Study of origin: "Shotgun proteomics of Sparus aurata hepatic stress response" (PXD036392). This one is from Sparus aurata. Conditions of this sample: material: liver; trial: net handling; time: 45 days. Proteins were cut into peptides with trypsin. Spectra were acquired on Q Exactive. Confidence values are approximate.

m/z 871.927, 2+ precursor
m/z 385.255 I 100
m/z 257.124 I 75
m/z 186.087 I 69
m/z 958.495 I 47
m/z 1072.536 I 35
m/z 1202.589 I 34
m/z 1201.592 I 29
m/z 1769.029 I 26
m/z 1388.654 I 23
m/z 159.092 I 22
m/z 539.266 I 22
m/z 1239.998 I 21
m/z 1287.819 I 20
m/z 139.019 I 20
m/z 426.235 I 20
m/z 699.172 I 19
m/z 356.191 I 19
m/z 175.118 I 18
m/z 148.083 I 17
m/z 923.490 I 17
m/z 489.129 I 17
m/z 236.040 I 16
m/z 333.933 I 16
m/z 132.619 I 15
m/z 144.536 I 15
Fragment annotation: 159.092 -> immonium W | 175.118 -> y1 | 186.087 -> b2 | 257.124 -> b3 | 356.191 -> b4 | 385.255 -> y3 | 958.495 -> y8 | 1072.536 -> y9 | 1201.592 -> y10 | 1202.589 -> y10 13C
Putative peptide: NAAVWENPDVFDPLR
Probability: 99%
Mods: none
Elemental formula: C79H115N21O24
Theoretical neutral mass: 1741.8424 Da
Bond coverage: 8 of 14
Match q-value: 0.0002
Protein match: aromatase (LOC115567502, A0A671WRG2)
Location: 424-438
Neutral mass: 1741.839 Da
Residues whose order the peaks leave open: N1-A2, P8-D12, P13-L14